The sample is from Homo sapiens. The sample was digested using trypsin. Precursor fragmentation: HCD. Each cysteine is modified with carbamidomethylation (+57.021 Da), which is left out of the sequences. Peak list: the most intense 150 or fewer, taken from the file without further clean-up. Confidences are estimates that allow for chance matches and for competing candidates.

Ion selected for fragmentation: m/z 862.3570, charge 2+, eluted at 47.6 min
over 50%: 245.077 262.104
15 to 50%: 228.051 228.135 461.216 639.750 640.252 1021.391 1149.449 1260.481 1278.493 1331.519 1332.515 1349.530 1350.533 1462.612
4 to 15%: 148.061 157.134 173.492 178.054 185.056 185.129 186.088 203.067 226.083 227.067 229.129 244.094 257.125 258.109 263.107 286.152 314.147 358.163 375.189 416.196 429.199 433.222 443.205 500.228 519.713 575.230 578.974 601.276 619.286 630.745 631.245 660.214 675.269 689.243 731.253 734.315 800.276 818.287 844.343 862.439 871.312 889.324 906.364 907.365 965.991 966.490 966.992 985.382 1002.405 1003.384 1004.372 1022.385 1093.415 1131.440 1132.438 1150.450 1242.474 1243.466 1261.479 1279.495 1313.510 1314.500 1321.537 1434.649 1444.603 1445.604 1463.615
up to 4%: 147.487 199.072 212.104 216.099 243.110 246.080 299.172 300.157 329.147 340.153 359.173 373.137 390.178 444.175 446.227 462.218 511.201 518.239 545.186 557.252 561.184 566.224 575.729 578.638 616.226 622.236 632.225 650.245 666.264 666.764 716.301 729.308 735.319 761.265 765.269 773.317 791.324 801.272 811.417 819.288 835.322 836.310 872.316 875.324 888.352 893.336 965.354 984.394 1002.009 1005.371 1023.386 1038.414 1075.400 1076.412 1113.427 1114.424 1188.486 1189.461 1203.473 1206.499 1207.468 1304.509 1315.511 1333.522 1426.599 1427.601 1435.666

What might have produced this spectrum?
AGGAGFGTDGDDQEAINE (confidence 99%)

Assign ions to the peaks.
148.061 [y1], 157.134 [int(AI-CO)], 185.129 [int(AI)], 186.088 [b3], 228.135 [int(IN)], 229.129 [a4], 243.110 [int(GGAG)], 244.094 [y2-H2O], 245.077 [y2-NH3], 246.080 [y2-NH3 iso1], 257.125 [b4], 258.109 [int(QE)], 262.104 [y2], 263.107 [y2 iso1], 286.152 [a5], 299.172 [int(AIN)], 314.147 [b5], 329.147 [int(QEA)], 358.163 [y3-NH3], 373.137 [int(DQE)], 375.189 [y3], 429.199 [y4-NH3], 433.222 [a6], 443.205 [b6-H2O], 444.175 [int(DQEA)], 446.227 [y4], 461.216 [b6], 462.218 [b6 iso1], 500.228 [b7-H2O], 518.239 [b7], 601.276 [b8-H2O], 619.286 [b8], 716.301 [b9-H2O], 734.315 [b9], 735.319 [b9 iso1], 773.317 [b10-H2O], 888.352 [b11-H2O], 906.364 [b11], 907.365 [b11 iso1], 1003.384 [b12-H2O], 1021.391 [b12], 1131.440 [b13-H2O], 1132.438 [b13-H2O iso1], 1149.449 [b13], 1150.450 [b13 iso1], 1189.461 [y11-NH3], 1260.481 [b14-H2O], 1261.479 [b14-H2O iso1], 1278.493 [b14], 1279.495 [b14 iso1], 1321.537 [a15], 1331.519 [b15-H2O], 1332.515 [b15-H2O iso1], 1333.522 [b15-H2O iso2], 1349.530 [b15], 1350.533 [b15 iso1], 1444.603 [b16-H2O], 1445.604 [b16-H2O iso1], 1462.612 [b16], 1463.615 [b16 iso1]

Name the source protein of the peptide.
NAD-dependent protein deacetylase sirtuin-1 (SIRT1, Q96EB6), residues 712 to 729.